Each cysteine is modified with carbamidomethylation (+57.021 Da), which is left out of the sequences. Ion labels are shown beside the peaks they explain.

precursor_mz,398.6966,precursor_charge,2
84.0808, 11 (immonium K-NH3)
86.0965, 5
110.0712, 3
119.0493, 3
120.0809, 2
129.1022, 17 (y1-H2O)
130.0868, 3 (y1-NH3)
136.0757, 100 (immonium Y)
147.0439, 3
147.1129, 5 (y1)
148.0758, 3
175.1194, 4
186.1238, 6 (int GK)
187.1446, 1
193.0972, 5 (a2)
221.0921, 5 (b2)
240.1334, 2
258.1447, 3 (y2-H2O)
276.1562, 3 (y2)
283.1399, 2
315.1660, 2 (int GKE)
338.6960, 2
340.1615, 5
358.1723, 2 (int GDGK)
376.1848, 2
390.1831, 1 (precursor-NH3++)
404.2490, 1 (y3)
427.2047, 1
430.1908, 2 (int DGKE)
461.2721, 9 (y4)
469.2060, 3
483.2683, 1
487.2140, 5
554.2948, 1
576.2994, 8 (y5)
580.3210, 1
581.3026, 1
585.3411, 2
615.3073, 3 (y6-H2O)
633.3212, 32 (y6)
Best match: YGDGKEK
Reliability: 0.99
Runners-up: n/a
Elemental formula: C34H53N9O13; Residues the ladder does not order: none

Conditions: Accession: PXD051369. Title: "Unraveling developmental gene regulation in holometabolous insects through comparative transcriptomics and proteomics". Species: Bombyx mori. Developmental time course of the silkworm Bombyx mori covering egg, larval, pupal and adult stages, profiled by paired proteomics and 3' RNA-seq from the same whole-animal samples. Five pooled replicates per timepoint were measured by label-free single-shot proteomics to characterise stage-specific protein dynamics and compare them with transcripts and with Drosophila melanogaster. The sample: material: whole animal; time: egg, freshly laid (white); stage: egg. The protein sample was treated with trypsin for digestion. Fragmentation was carried out by HCD, with Orbitrap Exploris 480 as the instrument.